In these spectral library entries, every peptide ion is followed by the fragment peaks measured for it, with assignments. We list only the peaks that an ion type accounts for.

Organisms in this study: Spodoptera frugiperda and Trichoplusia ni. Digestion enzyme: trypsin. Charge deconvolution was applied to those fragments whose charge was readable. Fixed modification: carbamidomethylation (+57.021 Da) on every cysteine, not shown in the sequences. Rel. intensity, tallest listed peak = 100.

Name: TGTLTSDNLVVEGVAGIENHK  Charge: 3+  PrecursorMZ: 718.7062
159.076 16 b2
187.145 13 int. TL-CO
215.139 7 int. TL
229.118 9 int. VE
242.113 25 b3-H2O
260.124 27 b3
284.172 11 y2
286.139 12 int. VEG
317.111 7 int. SDN
327.203 13 int. NLV
343.161 11 int. DNL
398.213 12 y3
430.194 7 int. SDNL
527.258 15 y4
640.331 4 y5
680.338 44 y6-NH3
697.364 57 y6
750.389 6 y7-H2O
751.375 53 y7-NH3
768.400 87 y7
772.349 8 b8-H2O
773.339 10 b8-NH3
790.362 4 b8
885.431 27 b9-H2O
891.450 8 y17++
903.445 20 b9
907.448 4 y9-NH3
924.489 70 y9
984.496 20 b10-H2O
1002.507 9 b10
1035.518 21 y10-H2O
1053.530 66 y10
1135.590 9 y11-NH3
1152.600 100 y11
1251.664 24 y12
Confidence: 0.99